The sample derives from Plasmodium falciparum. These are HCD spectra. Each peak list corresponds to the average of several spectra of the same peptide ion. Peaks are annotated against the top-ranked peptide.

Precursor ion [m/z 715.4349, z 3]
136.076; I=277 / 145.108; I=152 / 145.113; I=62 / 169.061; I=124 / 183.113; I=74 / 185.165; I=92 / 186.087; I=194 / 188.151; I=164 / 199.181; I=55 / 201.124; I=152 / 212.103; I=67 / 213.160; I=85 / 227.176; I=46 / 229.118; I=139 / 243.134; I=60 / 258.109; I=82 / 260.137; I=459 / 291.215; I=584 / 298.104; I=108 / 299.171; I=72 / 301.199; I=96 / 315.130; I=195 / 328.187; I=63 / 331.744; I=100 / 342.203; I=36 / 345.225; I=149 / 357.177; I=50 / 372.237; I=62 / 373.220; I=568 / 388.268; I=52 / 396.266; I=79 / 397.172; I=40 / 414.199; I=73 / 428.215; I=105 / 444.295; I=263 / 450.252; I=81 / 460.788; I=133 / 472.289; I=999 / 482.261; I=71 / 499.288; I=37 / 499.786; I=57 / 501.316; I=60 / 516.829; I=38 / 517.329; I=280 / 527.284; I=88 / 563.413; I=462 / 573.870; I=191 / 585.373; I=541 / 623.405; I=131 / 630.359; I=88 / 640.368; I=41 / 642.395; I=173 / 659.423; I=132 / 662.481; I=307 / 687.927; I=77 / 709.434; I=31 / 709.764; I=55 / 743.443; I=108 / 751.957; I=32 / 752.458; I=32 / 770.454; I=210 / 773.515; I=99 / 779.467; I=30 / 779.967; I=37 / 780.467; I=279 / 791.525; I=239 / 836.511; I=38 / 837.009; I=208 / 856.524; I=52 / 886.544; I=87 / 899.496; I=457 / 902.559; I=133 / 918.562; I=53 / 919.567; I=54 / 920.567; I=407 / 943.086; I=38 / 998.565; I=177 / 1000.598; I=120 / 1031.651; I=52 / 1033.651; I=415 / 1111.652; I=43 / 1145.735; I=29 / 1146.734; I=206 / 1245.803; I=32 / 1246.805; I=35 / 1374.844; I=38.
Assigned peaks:
472.289: b_3
291.215: y_1
373.220: b_2
585.373: b_4
563.413: y_2
260.137: b_1
899.496: b_7
1033.651: y_6
920.567: y_5
662.481: y_3
517.329: y_6++
780.467: y_11++
444.295: a_3
791.525: y_4
770.454: b_6
837.009: y_12++
1146.734: y_7
315.130: int(GQE)
186.087: int(GQ)
573.870: y_7++
998.565: b_8
642.395: b_5
201.124: int(EV-CO)
145.108: intact tag
345.225: a_2
229.118: int(EV)
902.559: y_5-H2O
460.788: y_5++
623.405: y_8++
743.443: y_10-NH3++
428.215: int(IGQE)
331.744: y_3++
773.515: y_4-H2O
185.165: int(IV-CO)
630.359: int(EEVK(itraq4))
886.544: y_13++
213.160: int(IV)
258.109: int(QE)
396.266: y_4++
687.927: y_9++
414.199: int(GQEV)
299.171: int(IGQ)
243.134: int(IE)
501.316: int(EVK(itraq4))
199.181: int(II-CO)
709.764: parent-NH3+++
357.177: int(QEV)
227.176: int(II)
1111.652: b_9
943.086: y_14++
1374.844: y_9
342.203: int(EVI)
1246.805: y_8 13C
752.458: y_10++ 13C
1245.803: y_8
751.957: y_10++
709.434: parent-H2O+++
Leading candidate: (itraq4)-DIVIGQEVIIEEVK(itraq4)K(itraq4), near certain
PTMs: an iTRAQ 4-plex tag on the N-terminus, an iTRAQ 4-plex tag on K14 and an iTRAQ 4-plex tag on K15; Elemental formula: C89[13C]9H170N21[15N]3O28; Share of listed intensity explained: 83%; Backbone bonds with an ion: 14 of 14; Residues whose order the peaks leave open: none